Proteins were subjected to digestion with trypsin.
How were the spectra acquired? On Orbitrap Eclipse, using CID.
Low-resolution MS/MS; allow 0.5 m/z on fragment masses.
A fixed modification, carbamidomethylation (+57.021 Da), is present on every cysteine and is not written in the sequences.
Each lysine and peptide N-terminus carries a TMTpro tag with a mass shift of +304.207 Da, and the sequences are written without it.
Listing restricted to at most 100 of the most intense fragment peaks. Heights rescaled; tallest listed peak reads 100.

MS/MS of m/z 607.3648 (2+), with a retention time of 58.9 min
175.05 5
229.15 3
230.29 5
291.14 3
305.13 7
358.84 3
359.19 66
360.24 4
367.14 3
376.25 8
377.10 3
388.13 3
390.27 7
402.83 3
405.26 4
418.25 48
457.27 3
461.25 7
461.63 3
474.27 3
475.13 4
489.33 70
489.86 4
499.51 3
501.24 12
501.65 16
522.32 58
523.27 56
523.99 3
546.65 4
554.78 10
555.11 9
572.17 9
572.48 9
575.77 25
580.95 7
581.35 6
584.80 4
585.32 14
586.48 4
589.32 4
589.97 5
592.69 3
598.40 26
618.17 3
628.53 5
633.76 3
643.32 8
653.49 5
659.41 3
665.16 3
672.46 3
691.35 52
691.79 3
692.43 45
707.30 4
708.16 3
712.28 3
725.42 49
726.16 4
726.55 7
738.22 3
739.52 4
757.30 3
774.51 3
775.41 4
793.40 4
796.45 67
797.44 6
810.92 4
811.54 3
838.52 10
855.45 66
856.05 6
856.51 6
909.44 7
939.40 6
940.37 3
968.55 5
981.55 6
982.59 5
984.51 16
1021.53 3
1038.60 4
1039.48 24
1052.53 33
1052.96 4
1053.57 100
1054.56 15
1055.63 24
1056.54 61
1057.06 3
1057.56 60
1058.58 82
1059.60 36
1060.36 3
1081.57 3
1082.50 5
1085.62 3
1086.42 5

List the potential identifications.
LAPGPDLAR (0.99)

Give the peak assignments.
175.05	y1
359.19	y3
474.27	y4
725.42	y7
796.45	y8
418.25	b1
489.33	b2
643.32	b4
855.45	b6
968.55	b7
1039.48	b8
707.30	y7-H2O
1021.53	b8-H2O
390.27	a1
461.25	a2
598.40	parent-H2O(2+)
360.24	y3+i
797.44	y8+i

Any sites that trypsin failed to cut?
There are none.